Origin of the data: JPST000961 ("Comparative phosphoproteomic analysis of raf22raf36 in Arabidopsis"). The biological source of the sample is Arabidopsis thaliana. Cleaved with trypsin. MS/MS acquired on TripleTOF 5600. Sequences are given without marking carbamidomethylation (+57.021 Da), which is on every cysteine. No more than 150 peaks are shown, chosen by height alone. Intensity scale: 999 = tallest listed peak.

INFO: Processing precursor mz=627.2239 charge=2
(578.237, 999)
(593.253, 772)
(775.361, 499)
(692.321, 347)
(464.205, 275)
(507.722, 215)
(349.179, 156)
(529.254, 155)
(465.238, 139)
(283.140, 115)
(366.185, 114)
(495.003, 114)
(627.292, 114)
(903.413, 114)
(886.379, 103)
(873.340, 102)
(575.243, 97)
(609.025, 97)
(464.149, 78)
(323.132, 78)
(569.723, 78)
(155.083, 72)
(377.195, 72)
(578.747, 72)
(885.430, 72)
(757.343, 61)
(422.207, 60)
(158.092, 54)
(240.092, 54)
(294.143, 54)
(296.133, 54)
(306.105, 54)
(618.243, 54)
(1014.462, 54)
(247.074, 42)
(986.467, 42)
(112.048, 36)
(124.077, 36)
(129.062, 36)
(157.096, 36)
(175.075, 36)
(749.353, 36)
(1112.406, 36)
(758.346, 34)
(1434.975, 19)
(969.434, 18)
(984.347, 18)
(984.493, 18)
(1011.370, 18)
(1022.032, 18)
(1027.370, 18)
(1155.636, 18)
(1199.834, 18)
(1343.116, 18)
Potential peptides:
1) AT[Phospho]QT[Phospho]VEDSSR (prob. 99%)
Modified residues: phosphorylation on T2 and phosphorylation on T4
Elemental formula: C42H74N14O26P2
Bonds covered: 5 of 9
Source protein: Photosystem II reaction center protein H (psbH, P56780)
Organism: Arabidopsis thaliana
Peak assignments: 578.237 = p-98^2; 593.253 = y5; 775.361 = y7-98; 692.321 = y6; 464.205 = y4; 349.179 = y3; 283.140 = b3-98; 903.413 = y8-98; 873.340 = y7; 575.243 = y5-18; 464.149 = b4-98; 155.083 = b2-98; 158.092 = y1-17